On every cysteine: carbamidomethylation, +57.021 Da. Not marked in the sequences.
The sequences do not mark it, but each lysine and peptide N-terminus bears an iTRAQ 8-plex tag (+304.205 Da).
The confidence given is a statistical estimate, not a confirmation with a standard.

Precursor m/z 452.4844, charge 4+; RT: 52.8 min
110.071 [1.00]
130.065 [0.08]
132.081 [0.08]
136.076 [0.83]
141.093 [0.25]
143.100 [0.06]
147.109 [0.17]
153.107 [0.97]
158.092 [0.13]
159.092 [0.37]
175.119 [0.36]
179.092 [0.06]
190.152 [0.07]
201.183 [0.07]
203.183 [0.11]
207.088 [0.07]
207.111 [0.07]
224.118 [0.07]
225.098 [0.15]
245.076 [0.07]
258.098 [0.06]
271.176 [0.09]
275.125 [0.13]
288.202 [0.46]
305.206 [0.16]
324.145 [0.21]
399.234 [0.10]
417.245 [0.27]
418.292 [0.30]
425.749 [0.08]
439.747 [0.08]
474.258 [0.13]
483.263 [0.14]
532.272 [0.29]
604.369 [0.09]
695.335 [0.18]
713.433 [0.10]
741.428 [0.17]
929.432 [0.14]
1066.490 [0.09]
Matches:
1. IWHHSFYN(deam)ELR (confidence 99%)
Modifications: deamidation on N8
Precursor error: -3.9 ppm
Matched intensity: 72%
Cleavages seen: 10 of 10
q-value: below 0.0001
Neutral mass: 1805.908 Da
Annotation: y1 at 175.119 | y2 at 288.202 | y3 at 417.245 | y4 at 532.272 | y5 at 695.335 | y7 at 929.432 | y8 at 1066.490 | b1 at 418.292 | b2 at 604.369 | b3 at 741.428 | b4^2 at 439.747 | b5^2 at 483.263 | y1-NH3 at 158.092 | y2-NH3 at 271.176 | y3-H2O at 399.234 | b5-H2O^2 at 474.258 | a3 at 713.433 | int HS-H2O at 207.088 | int HS at 225.098 | int N(deam)E at 245.076 | int HH at 275.125 | int WH at 324.145 | H immonium at 110.071 | Y immonium at 136.076 | W immonium at 159.092

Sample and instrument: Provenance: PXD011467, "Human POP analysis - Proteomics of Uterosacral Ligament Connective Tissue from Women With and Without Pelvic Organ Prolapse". Taxonomy: Homo sapiens. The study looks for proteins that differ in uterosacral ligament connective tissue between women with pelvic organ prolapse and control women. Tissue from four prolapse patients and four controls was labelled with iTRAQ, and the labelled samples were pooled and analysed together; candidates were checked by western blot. Conditions of this sample: material: uterosacral ligament connective tissue. Cleaved with trypsin. Measured on Q Exactive.